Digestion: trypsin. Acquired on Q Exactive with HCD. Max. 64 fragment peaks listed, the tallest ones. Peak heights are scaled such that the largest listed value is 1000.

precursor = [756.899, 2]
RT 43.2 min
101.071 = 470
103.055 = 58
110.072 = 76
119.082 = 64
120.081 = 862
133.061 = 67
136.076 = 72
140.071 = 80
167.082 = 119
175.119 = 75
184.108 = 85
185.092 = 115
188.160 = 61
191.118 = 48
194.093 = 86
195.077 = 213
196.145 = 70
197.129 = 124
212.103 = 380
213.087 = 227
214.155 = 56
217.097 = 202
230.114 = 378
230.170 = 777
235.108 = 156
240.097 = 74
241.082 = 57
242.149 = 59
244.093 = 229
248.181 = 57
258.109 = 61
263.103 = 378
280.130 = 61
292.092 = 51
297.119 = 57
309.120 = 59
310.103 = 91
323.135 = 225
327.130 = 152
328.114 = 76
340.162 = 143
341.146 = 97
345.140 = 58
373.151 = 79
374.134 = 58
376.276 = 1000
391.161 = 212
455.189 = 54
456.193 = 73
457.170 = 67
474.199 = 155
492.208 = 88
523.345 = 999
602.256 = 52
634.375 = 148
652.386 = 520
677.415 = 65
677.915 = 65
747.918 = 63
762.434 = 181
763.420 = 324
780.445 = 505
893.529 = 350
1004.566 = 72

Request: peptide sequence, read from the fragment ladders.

For precursor m/z 756.899 and charge 2+: neutral mass 1511.783 Da.

Stepping through the y ions from the C-terminus, beginning from water plus a proton (19.018):
y1 376.276: +357.258 = K(+229.16)
y2 523.345: +147.069 = F
y3 652.386: +129.041 = E
y4 780.445: +128.059 = Q
y5 893.529: +113.084 = L/I
MH+ exceeds the last y ion by 619.26, corresponding to a gap (residues unknown)

Series: b; read from: N-terminus; start: a proton (1.007):
b2 263.103: +262.096 = a gap that could be D + F, or M + M
b3 391.161: +128.058 = Q
b4 492.208: +101.047 = T

Between the cleavages of b 492.208 and y 893.529, by the precursor mass: 128.06 = Q

Reading, N- to C-terminus: [262.096]QTQLQEFK[+229.1629] (unresolved stretches are given as masses). Mass does not tell L from I, so L stands for either.

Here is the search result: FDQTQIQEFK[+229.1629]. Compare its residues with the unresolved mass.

FD accounts for the 262.096 gap (calc. 262.095).
Its calculated mass is 1511.782 Da, and the precursor gives 1511.783.

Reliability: 99%
Fragment ions:
mz,ion
101.071,Imm-Q
120.081,Imm-F
212.103,internal-QT-H2O
214.155,internal-QI-CO
230.114,internal-QT
230.170,whole tag
235.108,a2
240.097,internal-QE-H2O
242.149,internal-QI
244.093,internal-DQ
258.109,internal-QE
263.103,b2
327.130,internal-DQT-H2O
345.140,internal-DQT
373.151,b3-H2O
374.134,b3-NH3
376.276,y1
391.161,b3
474.199,b4-H2O
492.208,b4
523.345,y2
602.256,b5-H2O
634.375,y3-H2O
652.386,y3
762.434,y4-H2O
763.420,y4-NH3
780.445,y4
893.529,y5
1004.566,y6-NH3